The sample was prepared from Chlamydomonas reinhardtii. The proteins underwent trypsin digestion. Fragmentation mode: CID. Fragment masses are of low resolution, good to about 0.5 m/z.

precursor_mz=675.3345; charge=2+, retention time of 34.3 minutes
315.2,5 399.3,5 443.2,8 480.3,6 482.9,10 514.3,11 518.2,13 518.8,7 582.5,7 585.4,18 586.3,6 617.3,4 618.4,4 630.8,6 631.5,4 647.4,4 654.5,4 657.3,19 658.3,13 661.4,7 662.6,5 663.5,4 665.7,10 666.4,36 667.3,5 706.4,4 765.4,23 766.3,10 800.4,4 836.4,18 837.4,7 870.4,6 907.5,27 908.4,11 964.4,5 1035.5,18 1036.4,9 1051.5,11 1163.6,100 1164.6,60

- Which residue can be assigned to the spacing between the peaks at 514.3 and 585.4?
  The distance between the peaks is 71.1, which fits the residue mass of alanine (A), 71.0.

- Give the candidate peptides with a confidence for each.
  HNEVWVAAGAQPA - almost certain, 99%

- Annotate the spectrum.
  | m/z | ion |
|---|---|
| 315.2 | y_3+ |
| 443.2 | y_5+ |
| 480.3 | b_4+ |
| 482.9 | b_9++ |
| 514.3 | y_6+ |
| 518.2 | b_10++ |
| 585.4 | y_7+ |
| 586.3 | y_7+ isotope |
| 630.8 | b_12++ |
| 666.4 | precursor-H2O++ |
| 765.4 | b_6+ |
| 766.3 | b_6+ isotope |
| 836.4 | b_7+ |
| 837.4 | b_7+ isotope |
| 870.4 | y_9+ |
| 907.5 | b_8+ |
| 908.4 | b_8+ isotope |
| 964.4 | b_9+ |
| 1035.5 | b_10+ |
| 1036.4 | b_10+ isotope |
| 1163.6 | b_11+ |
| 1164.6 | b_11+ isotope |

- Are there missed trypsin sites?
  Count: 0.